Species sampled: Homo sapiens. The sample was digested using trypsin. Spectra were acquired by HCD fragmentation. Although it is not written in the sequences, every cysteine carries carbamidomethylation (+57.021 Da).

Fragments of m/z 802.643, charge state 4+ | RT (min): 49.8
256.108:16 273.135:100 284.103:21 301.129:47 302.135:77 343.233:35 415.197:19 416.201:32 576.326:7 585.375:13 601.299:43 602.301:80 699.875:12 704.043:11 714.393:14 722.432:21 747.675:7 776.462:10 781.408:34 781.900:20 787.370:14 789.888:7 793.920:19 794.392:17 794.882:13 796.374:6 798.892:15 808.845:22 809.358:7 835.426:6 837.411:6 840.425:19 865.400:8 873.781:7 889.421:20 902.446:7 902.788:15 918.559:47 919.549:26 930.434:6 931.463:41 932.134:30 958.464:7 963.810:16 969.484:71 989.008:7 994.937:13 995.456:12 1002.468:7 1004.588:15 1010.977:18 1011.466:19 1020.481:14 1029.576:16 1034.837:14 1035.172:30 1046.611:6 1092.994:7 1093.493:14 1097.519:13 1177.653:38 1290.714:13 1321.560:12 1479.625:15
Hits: {"NWNSSVPRSSDFEDSAHLMQPVHNKPVK isolated at M+1": 0.90}
Modifications: none
Molecular formula: C139H212N42O44S
Calculated monoisotopic mass: 3205.5363 Da
Explained intensity: 42%
Bond coverage: 13 of 27
Protein match: RNA/RNP complex-1-interacting phosphatase (DUSP11, O75319)
Residues: 207-234
Taxon: Homo sapiens
Neutral mass: 3206.543 Da (M+1 peak)
Residues the ladder does not order: N1-W2, S5-V6, P7-D11, F12-A16, P21-V22, N24-K25, P26-K28
Matched peaks: a2+ (273.135), b2-NH3+ (284.103), b2+ (301.129), y3+ (343.233), int PVHNK (576.326), y5+ (585.375), y12++ (714.393), y6+ (722.432), y22+++ (840.425), y24+++ (902.446), y24+++ iso1 (902.788), y8+ (918.559), y25+++ (931.463), y26+++ (969.484), y17++ (989.008), b9-NH3+ (1011.466), y9-NH3+ (1029.576), y9+ (1046.611), b10-H2O+ (1097.519), y10+ (1177.653), y11+ (1290.714)